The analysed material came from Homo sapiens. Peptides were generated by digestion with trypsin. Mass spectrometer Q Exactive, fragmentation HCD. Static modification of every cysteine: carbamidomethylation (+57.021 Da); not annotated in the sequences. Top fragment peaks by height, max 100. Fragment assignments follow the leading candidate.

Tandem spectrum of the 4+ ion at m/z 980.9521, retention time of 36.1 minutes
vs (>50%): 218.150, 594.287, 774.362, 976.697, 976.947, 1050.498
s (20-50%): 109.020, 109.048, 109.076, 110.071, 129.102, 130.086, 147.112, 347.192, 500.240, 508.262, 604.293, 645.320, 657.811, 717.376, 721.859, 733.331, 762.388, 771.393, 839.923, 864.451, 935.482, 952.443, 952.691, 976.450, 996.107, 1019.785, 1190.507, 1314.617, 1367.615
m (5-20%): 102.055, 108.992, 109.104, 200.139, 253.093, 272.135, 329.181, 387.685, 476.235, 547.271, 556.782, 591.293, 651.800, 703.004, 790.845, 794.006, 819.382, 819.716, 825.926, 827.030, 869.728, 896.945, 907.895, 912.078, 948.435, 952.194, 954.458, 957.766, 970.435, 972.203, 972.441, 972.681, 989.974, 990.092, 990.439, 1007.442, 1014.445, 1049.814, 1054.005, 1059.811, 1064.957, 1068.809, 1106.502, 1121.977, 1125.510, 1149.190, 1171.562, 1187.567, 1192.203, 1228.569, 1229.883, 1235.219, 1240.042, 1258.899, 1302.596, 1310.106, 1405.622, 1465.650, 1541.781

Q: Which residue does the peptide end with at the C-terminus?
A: K, that is, lysine.

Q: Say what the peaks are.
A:
mz,ion
147.11,y1 +K
218.15,y2 +A
347.19,y3 +E
476.24,y4 +E
547.27,y5 +A
604.29,y6 +G
717.38,y7 +L
864.45,y8 +F
935.48,y9 +A
1187.57,y11 +HD
594.29,y11^2
1302.60,y12 +D
651.80,y12^2
1465.65,y13 +Y
733.33,y13^2
790.85,y14^2 +D
907.90,y16^2 +SF
1007.44,y18^2 +AQ
1064.96,y19^2 +D
1121.98,y20^2 +N
1190.51,y21^2 +H
794.01,y21^3
1240.04,y22^2 +V
827.03,y22^3
869.73,y23^3 +K
1049.81,y28^3
952.19,y33^4
272.14,b2 +DR
508.26,b4 +VH
645.32,b5 +H
774.36,b6 +E
387.69,b6^2
500.24,b8^2 +PQ
556.78,b9^2 +L
1314.62,b11 +SD
657.81,b11^2
721.86,b12^2 +K
1541.78,b13 +V
771.39,b13^2
839.92,b14^2 +H
896.95,b15^2 +N
954.46,b16^2 +D
989.97,b17^2 +A
1054.01,b18^2 +Q
703.00,b18^3
1228.57,b21^2 +SFD
819.38,b21^3
1310.11,b22^2 +Y
1367.62,b23^2 +D
912.08,b23^3
957.77,b24^3 +H
996.11,b25^3 +D
1019.79,b26^3 +A
1068.81,b27^3 +F
1106.50,b28^3 +L
1125.51,b29^3 +G
1149.19,b30^3 +A
1192.20,b31^3 +E
1235.22,b32^3 +E
1258.90,b33^3 +A
129.10,y1-18
130.09,y1-17
200.14,y2-18
329.18,y3-18
591.29,b10-18^2
762.39,b13-18^2
976.45,parent-18^4
976.70,parent-17^4
253.09,int DH
102.06,imm(E)
110.07,imm(H)
819.72,b21^3 iso1
952.44,y33^4 iso1
952.69,y33^4 iso2
976.95,parent-17^4 iso1

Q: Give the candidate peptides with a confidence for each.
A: DRVHHEPQLSDKVHNDAQSFDYDHDAFLGAEEAK (99%)